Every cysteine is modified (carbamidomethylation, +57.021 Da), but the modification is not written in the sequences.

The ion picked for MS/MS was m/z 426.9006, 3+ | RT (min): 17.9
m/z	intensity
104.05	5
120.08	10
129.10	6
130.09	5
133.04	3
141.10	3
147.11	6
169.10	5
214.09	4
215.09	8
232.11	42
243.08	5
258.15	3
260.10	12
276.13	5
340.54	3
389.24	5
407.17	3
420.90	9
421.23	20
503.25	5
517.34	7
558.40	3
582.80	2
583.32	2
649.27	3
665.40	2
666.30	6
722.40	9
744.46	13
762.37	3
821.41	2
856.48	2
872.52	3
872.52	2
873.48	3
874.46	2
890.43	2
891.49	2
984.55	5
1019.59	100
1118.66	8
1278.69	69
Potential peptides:
- CVFQNLKLEK	99%
Modified residues: only the fixed ones
Error: -0.2 ppm
Intensity explained: 78%
Backbone bonds with an ion: 8 of 9
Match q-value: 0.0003
Neutral mass: 1277.680 Da
Residues the ladder does not order: L8-E9
Peak annotations: imm F at 120.08 | y1-NH3+ at 130.09 | a1+ at 133.04 | y1+ at 147.11 | a2+ at 232.11 | b2+ at 260.10 | int(FQ) at 276.13 | y3+ at 389.24 | b3+ at 407.17 | parent-H2O+++ at 420.90 | parent-NH3+++ at 421.23 | y4+ at 517.34 | b5+ at 649.27 | y6+ at 744.46 | b6+ at 762.37 | y7+ at 872.52 | y8+ at 1019.59 | y9+ at 1118.66 | parent+ at 1278.69

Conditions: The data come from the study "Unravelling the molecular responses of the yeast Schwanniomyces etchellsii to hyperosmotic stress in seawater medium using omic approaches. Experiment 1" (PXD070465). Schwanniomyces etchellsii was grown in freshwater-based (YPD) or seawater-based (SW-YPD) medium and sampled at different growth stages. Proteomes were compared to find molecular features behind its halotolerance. Sample details: organism: Schwanniomyces etchellsii; strain: CECT 11406; material: yeast cells. For digestion, trypsin was used. Note that the instrument was TripleTOF 6600+.